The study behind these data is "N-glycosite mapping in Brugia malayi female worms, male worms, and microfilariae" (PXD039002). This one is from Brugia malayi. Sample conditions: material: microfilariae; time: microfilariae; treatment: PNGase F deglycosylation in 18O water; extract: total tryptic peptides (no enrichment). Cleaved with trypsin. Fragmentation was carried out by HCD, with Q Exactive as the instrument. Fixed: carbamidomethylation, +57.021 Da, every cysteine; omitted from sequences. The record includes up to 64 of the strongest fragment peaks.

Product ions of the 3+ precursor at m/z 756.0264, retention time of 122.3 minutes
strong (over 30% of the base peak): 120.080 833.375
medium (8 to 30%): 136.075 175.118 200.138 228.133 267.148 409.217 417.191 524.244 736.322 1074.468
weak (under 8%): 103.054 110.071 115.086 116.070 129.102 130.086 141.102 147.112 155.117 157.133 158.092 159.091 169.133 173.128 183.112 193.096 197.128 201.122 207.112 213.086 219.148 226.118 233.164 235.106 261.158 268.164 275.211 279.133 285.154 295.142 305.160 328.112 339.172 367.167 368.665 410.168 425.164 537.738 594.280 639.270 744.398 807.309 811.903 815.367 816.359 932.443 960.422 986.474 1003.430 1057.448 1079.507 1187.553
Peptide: NIGYEDDPVAIFVPPDDSFR
Reliability: 99%
Modified residues: none
Intensity explained: 75%
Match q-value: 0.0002
Precursor neutral mass: 2265.057 Da
Ions assigned: 175.12 = y1; 409.22 = y3; 524.24 = y4; 639.27 = y5; 736.32 = y6; 368.67 = y6^2+; 833.38 = y7; 417.19 = y7^2+; 932.44 = y8; 1079.51 = y9; 228.13 = b2; 285.15 = b3; 807.31 = b7; 1003.43 = b9; 1074.47 = b10; 1187.55 = b11; 158.09 = y1-NH3; 305.16 = y2-NH3; 815.37 = y7-H2O; 1057.45 = b10-NH3; 200.14 = a2; 169.13 = internal PV-CO; 197.13 = internal PV; 207.11 = internal SF-CO; 213.09 = internal DP; 233.16 = internal IF-CO; 235.11 = internal SF; 261.16 = internal IF; 268.16 = internal PVA; 328.11 = internal DDP; 425.16 = internal PPDD; 120.08 = immonium F; 136.08 = immonium Y